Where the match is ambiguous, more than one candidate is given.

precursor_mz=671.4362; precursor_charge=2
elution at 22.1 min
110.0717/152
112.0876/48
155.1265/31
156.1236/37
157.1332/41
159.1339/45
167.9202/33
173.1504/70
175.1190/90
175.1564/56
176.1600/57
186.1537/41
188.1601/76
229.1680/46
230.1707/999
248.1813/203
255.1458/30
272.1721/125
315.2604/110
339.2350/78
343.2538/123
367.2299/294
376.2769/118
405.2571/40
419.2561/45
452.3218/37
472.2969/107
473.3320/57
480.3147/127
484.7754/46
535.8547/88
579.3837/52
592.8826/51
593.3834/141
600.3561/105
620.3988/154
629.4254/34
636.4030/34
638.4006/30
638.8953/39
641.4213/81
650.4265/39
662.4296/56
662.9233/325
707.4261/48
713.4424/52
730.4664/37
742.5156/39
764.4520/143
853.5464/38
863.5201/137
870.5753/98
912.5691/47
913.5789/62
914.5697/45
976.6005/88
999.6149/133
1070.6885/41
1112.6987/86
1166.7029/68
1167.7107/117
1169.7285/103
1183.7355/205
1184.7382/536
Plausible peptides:
1. [+229.1629]-LEQLK[+229.1629]PR (confidence 0.99)
Chemical formula: C55[13C]8H110N14[15N]2O15 | Calculated monoisotopic mass: 1340.8546 Da | Error: +2.4 ppm | Share of listed intensity explained: 39% | Bond coverage: 6 of 6 | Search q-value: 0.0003 | Observed mass: 1340.858 Da | Residues the ladder does not order: none
Peak assignments: {"imm. R-NH3": 112.0876, "y1": 175.1190, "cleaved tag": 230.1707, "y2-NH3": 255.1458, "y2": 272.1721, "a1": 315.2604, "b1": 343.2538, "b2": 472.2969, "b5^2+": 535.8547, "b3": 600.3561, "y3": 629.4254, "precursor-H2O^2+": 662.4296, "precursor-NH3^2+": 662.9233, "b4": 713.4424, "y4": 742.5156, "y5-NH3": 853.5464, "y5": 870.5753, "y6": 999.6149, "b5": 1070.6885}

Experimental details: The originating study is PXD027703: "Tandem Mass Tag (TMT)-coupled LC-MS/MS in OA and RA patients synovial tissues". The sample was sourced from Homo sapiens. Recorded for this sample: run type: fraction series; material: synovial tissue; mixed groups: rheumatoid arthritis pools and osteoarthritis pools; extract: high pH reversed-phase peptide fraction. The digesting enzyme was trypsin. The measurements used Q Exactive as the mass spectrometer and HCD for fragmentation.